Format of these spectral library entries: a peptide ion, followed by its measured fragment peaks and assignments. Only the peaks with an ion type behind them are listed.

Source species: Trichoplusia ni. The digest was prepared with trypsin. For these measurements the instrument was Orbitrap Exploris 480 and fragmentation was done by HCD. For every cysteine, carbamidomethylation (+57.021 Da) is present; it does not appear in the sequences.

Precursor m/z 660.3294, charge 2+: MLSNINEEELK
• ion at 217.138, 1.000 "a2"
• ion at 1075.533, 0.583 "y9"
• ion at 761.372, 0.288 "y6"
• ion at 245.133, 0.218 "b2"
• ion at 874.456, 0.132 "y7"
• ion at 988.500, 0.125 "y8"
• ion at 202.083, 0.096 "int(SN)"
• ion at 647.328, 0.091 "y5"
• ion at 518.285, 0.090 "y4"
• ion at 147.114, 0.076 "y1"
• ion at 1188.616, 0.075 "y10"
• ion at 260.198, 0.075 "y2"
• ion at 1058.510, 0.074 "y9-NH3"
• ion at 502.181, 0.069 "int(NEEE)"
• ion at 389.241, 0.060 "y3"
• ion at 129.103, 0.051 "y1-H2O"
• ion at 315.168, 0.050 "int(LSN)"
• ion at 332.166, 0.049 "b3"
• ion at 744.346, 0.043 "y6-NH3"
• ion at 244.094, 0.042 "int(NE)"
• ion at 371.230, 0.040 "y3-H2O"
• ion at 373.138, 0.037 "int(NEE)"
• ion at 130.087, 0.030 "y1-NH3"
• ion at 201.124, 0.029 "int(LS)"
• ion at 1057.521, 0.028 "y9-H2O"
• ion at 200.140, 0.028 "int(NI-CO)"
• ion at 314.155, 0.025 "b3-H2O"
• ion at 228.136, 0.023 "int(NI)"
• ion at 446.208, 0.023 "b4"
• ion at 500.273, 0.022 "y4-H2O"
• ion at 971.476, 0.021 "y8-NH3"
• ion at 259.094, 0.019 "int(EE)"
• ion at 629.319, 0.018 "y5-H2O"
• ion at 559.298, 0.017 "b5"
• ion at 428.199, 0.017 "b4-H2O"
• ion at 388.136, 0.016 "int(EEE)"
• ion at 743.363, 0.015 "y6-H2O"
• ion at 429.178, 0.015 "b4-NH3"
• ion at 173.130, 0.015 "int(LS-CO)"
• ion at 297.157, 0.013 "int(LSN-H2O)"
• ion at 1171.596, 0.013 "y10-NH3"
Probability: 99%

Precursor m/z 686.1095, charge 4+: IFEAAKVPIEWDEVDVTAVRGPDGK
• ion at 233.166, 1.000 "a2"
• ion at 120.082, 0.898 "Imm-F"
• ion at 992.002, 0.710 "y18++"
• ion at 129.103, 0.620 "y1-H2O"
• ion at 900.496, 0.607 "y9"
• ion at 1114.593, 0.580 "y11"
• ion at 261.161, 0.399 "b2"
• ion at 159.093, 0.383 "Imm-W"
• ion at 204.136, 0.313 "y2"
• ion at 999.565, 0.268 "y10"
• ion at 799.448, 0.254 "y8"
• ion at 557.800, 0.219 "y11++"
• ion at 183.151, 0.215 "int(PI-CO)"
• ion at 173.130, 0.214 "int(VT-CO)"
• ion at 245.078, 0.205 "int(DE)"
• ion at 370.247, 0.197 "int(AAKV)"
• ion at 729.364, 0.196 "y14++"
• ion at 200.141, 0.189 "int(AK)"
• ion at 277.120, 0.184 "int(FE)"
• ion at 340.189, 0.184 "int(PIE)"
• ion at 822.412, 0.181 "y15++"
• ion at 1213.659, 0.179 "y12"
• ion at 759.445, 0.169 "b7"
• ion at 629.342, 0.168 "y6"
• ion at 249.125, 0.142 "int(FE-CO)"
• ion at 641.298, 0.138 "int(PIEWD)"
• ion at 728.410, 0.138 "y7"
• ion at 1457.738, 0.126 "y14"
• ion at 211.146, 0.122 "int(PI)"
• ion at 886.932, 0.122 "y16++"
• ion at 607.334, 0.120 "y12++"
• ion at 431.159, 0.117 "int(EWD)"
• ion at 1342.712, 0.114 "y13"
• ion at 671.857, 0.114 "y13++"
• ion at 348.158, 0.113 "int(FEA)"
• ion at 400.223, 0.110 "y8++"
• ion at 473.238, 0.110 "y5"
• ion at 1041.533, 0.109 "y19++"
• ion at 450.751, 0.092 "y9++"
• ion at 1643.811, 0.089 "y15"
• ion at 271.178, 0.088 "int(AAK)"
• ion at 983.494, 0.086 "y18-NH3++"
• ion at 302.116, 0.085 "int(WD)"
• ion at 390.205, 0.083 "b3"
• ion at 770.342, 0.076 "int(PIEWDE)"
• ion at 344.146, 0.073 "int(DEV)"
• ion at 419.194, 0.071 "int(FEAA)"
• ion at 201.124, 0.070 "int(VT)"
• ion at 1098.626, 0.064 "b10"
• ion at 215.104, 0.062 "int(VD)"
Probability: 99%

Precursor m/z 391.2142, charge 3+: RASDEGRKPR
• ion at 385.541, 1.000 "prec-NH3+++"
• ion at 371.722, 0.887 "y6++"
• ion at 307.200, 0.842 "y5++"
• ion at 430.207, 0.705 "b4"
• ion at 559.251, 0.309 "b5"
• ion at 508.271, 0.248 "y9++"
• ion at 363.209, 0.225 "y6-NH3++"
• ion at 175.120, 0.213 "y1"
• ion at 272.174, 0.205 "y2"
• ion at 400.269, 0.188 "y3"
• ion at 298.687, 0.182 "y5-NH3++"
• ion at 362.717, 0.167 "y6-H2O++"
• ion at 413.181, 0.133 "b4-NH3"
• ion at 499.266, 0.102 "b9++"
• ion at 531.256, 0.077 "a5"
• ion at 442.226, 0.066 "b8-NH3++"
• ion at 315.179, 0.062 "b3"
• ion at 499.758, 0.060 "y9-NH3++"
• ion at 596.366, 0.060 "y5-NH3"
• ion at 385.214, 0.059 "prec-H2O+++"
• ion at 157.109, 0.057 "y1-H2O"
• ion at 420.721, 0.057 "y7-NH3++"
• ion at 472.752, 0.053 "y8++"
Probability: 99%

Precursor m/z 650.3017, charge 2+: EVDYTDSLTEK
• ion at 201.125, 1.000 "a2"
• ion at 136.077, 0.750 "Imm-Y"
• ion at 793.401, 0.748 "y7"
• ion at 1071.493, 0.513 "y9"
• ion at 577.322, 0.341 "y5"
• ion at 692.352, 0.274 "y6"
• ion at 129.104, 0.273 "y1-H2O"
• ion at 956.467, 0.226 "y8"
• ion at 211.110, 0.226 "b2-H2O"
• ion at 147.114, 0.213 "y1"
• ion at 251.105, 0.201 "int(DY-CO)"
• ion at 377.207, 0.179 "y3"
• ion at 326.138, 0.162 "b3-H2O"
• ion at 231.100, 0.106 "int(TE)"
• ion at 130.087, 0.100 "y1-NH3"
• ion at 490.291, 0.087 "y4"
• ion at 279.101, 0.064 "int(DY)"
• ion at 527.244, 0.060 "y9-H2O++"
Probability: 99%

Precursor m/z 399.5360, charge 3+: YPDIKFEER
• ion at 136.077, 1.000 "Imm-Y"
• ion at 580.277, 0.381 "y4"
• ion at 213.088, 0.332 "int(PD)"
• ion at 708.372, 0.274 "y5"
• ion at 517.273, 0.160 "y8++"
• ion at 345.184, 0.147 "y8+++"
• ion at 821.457, 0.133 "y6"
• ion at 304.163, 0.131 "y2"
• ion at 936.484, 0.116 "y7"
• ion at 354.690, 0.112 "y5++"
• ion at 433.207, 0.109 "y3"
• ion at 468.746, 0.102 "y7++"
• ion at 411.232, 0.090 "y6++"
• ion at 185.093, 0.077 "int(PD-CO)"
• ion at 175.120, 0.076 "y1"
• ion at 120.082, 0.062 "Imm-F"
• ion at 326.172, 0.046 "int(PDI)"
• ion at 346.176, 0.039 "y5-NH3++"
• ion at 242.188, 0.027 "int(IK)"
• ion at 376.153, 0.021 "b3"
• ion at 233.130, 0.018 "a2"
• ion at 691.348, 0.015 "y5-NH3"
• ion at 454.270, 0.013 "int(PDIK)"
• ion at 287.137, 0.013 "y2-NH3"
• ion at 563.250, 0.012 "y4-NH3"
Probability: 99%

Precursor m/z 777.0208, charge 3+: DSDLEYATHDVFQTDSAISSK
• ion at 318.095, 1.000 "b3"
• ion at 300.085, 0.842 "b3-H2O"
• ion at 321.179, 0.714 "y3"
• ion at 120.082, 0.639 "Imm-F"
• ion at 808.411, 0.596 "y8"
• ion at 175.073, 0.544 "a2"
• ion at 185.057, 0.508 "b2-H2O"
• ion at 203.068, 0.401 "b2"
• ion at 1083.540, 0.387 "y10"
• ion at 592.334, 0.308 "y6"
• ion at 936.470, 0.305 "y9"
• ion at 885.927, 0.273 "y16++ isotope"
• ion at 1147.459, 0.272 "b10"
• ion at 707.364, 0.268 "y7"
• ion at 234.146, 0.262 "y2"
• ion at 434.263, 0.230 "y4"
• ion at 885.426, 0.223 "y16++"
• ion at 1246.527, 0.211 "b11"
• ion at 201.124, 0.208 "int(IS)"
• ion at 1297.636, 0.203 "y12"
• ion at 950.450, 0.202 "y17++ isotope"
• ion at 431.180, 0.189 "b4"
• ion at 147.114, 0.179 "y1"
• ion at 718.358, 0.167 "y13++ isotope"
• ion at 949.949, 0.153 "y17++"
• ion at 919.446, 0.152 "y9-NH3"
• ion at 768.377, 0.151 "y14++"
• ion at 229.120, 0.148 "int(DL)"
• ion at 717.855, 0.148 "y13++"
• ion at 940.943, 0.144 "y17-H2O++"
• ion at 1182.607, 0.143 "y11"
• ion at 243.135, 0.132 "int(LE)"
• ion at 129.103, 0.130 "y1-H2O"
• ion at 403.185, 0.114 "a4"
• ion at 425.182, 0.113 "int(ATHD)"
• ion at 253.095, 0.108 "int(HD)"
• ion at 239.115, 0.105 "int(TH)"
• ion at 130.087, 0.102 "y1-NH3"
• ion at 276.136, 0.102 "int(FQ)"
• ion at 505.302, 0.100 "y5"
• ion at 1434.699, 0.099 "y13"
• ion at 136.077, 0.090 "Imm-Y"
• ion at 1064.009, 0.090 "y19++"
• ion at 358.164, 0.086 "int(DLE)"
• ion at 560.225, 0.085 "b5"
• ion at 803.895, 0.085 "y15++"
• ion at 1006.492, 0.083 "y18++"
• ion at 1393.597, 0.080 "b12"
• ion at 173.130, 0.077 "int(IS-CO)"
• ion at 354.144, 0.077 "int(THD)"
• ion at 459.733, 0.076 "y9-H2O++"
• ion at 1055.500, 0.071 "y19-NH3++"
Probability: 99%